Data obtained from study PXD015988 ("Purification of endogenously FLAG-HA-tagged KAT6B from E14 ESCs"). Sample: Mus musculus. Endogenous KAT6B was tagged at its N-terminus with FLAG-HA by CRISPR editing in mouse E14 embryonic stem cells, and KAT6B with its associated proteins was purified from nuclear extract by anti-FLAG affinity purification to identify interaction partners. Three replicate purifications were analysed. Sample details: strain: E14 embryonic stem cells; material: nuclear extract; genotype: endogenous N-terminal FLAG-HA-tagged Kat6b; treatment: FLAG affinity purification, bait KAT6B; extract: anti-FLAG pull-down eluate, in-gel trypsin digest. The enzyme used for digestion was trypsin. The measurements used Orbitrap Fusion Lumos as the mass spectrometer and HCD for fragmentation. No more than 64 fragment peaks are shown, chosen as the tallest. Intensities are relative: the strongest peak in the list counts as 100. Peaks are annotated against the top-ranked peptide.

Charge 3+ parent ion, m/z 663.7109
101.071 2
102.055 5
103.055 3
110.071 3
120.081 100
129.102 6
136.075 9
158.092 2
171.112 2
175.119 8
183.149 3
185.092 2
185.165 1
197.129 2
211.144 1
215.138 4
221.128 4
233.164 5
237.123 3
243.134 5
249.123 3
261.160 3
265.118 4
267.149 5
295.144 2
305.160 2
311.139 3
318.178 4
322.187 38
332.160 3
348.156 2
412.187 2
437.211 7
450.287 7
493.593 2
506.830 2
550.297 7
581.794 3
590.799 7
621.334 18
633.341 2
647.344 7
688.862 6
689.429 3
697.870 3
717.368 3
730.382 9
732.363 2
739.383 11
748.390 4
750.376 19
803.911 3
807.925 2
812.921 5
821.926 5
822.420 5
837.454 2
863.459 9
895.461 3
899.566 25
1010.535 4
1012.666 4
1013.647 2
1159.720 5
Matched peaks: 175.119 = y(1), 689.429 = y(6), 899.566 = y(8), 450.287 = y(8)²⁺, 506.830 = y(9)²⁺, 1159.720 = y(10), 171.112 = b(2), 318.178 = b(3), 158.092 = y(1)-NH3, 412.187 = internal-TYF, 120.081 = imm. F, 136.075 = imm. Y
Peptide: LGFFTTYFLPLATTLKR
Confidence: probable, 90%
Elemental formula: C98H149N21O23; Cleavages seen: 7 of 16; Protein match: RRP12-like protein (Rrp12, Q6P5B0); Taxon: Mus musculus; Neutral mass: 1988.111 Da